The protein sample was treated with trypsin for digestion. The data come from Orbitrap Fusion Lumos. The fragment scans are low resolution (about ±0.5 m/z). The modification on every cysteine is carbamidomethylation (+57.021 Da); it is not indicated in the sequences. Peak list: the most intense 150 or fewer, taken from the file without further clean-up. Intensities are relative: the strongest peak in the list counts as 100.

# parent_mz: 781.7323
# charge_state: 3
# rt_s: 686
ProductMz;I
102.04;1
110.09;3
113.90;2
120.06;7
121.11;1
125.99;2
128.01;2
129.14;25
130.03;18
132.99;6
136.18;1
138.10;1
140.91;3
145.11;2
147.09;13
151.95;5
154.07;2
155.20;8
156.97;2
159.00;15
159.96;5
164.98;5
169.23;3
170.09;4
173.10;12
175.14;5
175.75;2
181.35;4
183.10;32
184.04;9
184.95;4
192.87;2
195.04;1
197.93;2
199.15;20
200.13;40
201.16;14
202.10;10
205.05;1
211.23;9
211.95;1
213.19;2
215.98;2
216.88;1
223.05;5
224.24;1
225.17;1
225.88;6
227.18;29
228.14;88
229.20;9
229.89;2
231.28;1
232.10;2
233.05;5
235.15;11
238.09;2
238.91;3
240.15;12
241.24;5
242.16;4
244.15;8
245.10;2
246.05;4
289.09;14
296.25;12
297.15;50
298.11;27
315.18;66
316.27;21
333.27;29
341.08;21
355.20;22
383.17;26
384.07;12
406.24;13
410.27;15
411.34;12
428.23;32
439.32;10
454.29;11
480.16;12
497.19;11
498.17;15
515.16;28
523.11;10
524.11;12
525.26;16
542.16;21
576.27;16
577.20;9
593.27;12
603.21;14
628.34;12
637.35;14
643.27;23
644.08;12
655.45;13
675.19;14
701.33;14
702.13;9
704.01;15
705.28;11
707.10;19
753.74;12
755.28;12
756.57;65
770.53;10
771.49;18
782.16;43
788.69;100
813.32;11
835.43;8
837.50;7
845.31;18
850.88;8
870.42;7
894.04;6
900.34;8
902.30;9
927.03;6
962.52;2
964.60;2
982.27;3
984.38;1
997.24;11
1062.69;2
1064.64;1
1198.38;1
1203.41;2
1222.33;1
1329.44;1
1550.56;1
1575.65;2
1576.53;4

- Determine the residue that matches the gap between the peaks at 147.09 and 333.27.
  Gap: 186.18 | Match: tryptophan (W) | Residue mass: 186.08

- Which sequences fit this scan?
    LNSLLNIPEKCPEQGGM[+15.9949]IWK: very high

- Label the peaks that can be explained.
  129.14 (y1-H2O); 147.09 (y1); 159.00 (imm. W); 200.13 (a2); 228.14 (b2); 297.15 (b3-H2O or y4^2); 315.18 (b3); 333.27 (y2); 410.27 (b4-H2O); 428.23 (b4); 576.27 (y4-NH3); 593.27 (y4); 637.35 (b6-H2O); 655.45 (b6); 675.19 (y11^2); 755.28 (b13^2); 788.69 (y13^2); 835.43 (y7); 837.50 (a8); 845.31 (y14^2); 902.30 (y15^2); 997.24 (b18-H2O^2)

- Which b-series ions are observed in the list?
  b2, b3, b4, b6 and b13.